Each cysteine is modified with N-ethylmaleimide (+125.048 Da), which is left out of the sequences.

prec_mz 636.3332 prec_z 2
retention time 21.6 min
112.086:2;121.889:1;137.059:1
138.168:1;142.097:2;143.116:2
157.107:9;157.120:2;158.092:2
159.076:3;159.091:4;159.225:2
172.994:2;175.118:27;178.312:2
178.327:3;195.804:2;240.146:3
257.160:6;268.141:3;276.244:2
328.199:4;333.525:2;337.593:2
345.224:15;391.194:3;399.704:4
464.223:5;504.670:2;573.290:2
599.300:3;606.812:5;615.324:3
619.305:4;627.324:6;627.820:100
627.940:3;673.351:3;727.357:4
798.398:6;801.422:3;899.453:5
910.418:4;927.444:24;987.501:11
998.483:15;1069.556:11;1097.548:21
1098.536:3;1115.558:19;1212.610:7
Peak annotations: 112.09 (R-NH3 immonium), 157.11 (y1-H2O), 158.09 (y1-NH3), 159.09 (W immonium), 175.12 (y1), 257.16 (y2-NH3), 268.14 (b2-NH3), 328.20 (y3-NH3), 345.22 (y3), 391.19 (b6-NH3^2+), 399.70 (b6^2+), 464.22 (b7^2+), 599.30 (b4), 627.32 (precursor-H2O^2+), 627.82 (precursor-NH3^2+), 673.35 (y6), 727.36 (b5), 798.40 (b6), 801.42 (y7), 910.42 (b7-NH3), 927.44 (b7), 987.50 (y8), 998.48 (b8), 1069.56 (a9), 1097.55 (b9), 1098.54 (y9-NH3), 1115.56 (y9)
Assignment: RQWQQAEAVR [very strong]
Modified residues: none
Theoretical neutral mass: 1270.6531 Da
Intensity explained: 84%
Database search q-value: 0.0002
Precursor neutral mass: 1270.652 Da
Stretches of unproven order: none

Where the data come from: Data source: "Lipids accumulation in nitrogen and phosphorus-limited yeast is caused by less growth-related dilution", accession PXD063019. Organisms in this study: Yarrowia lipolytica and Rhodotorula toruloides. Digestion protease: trypsin. Fragmentation by HCD.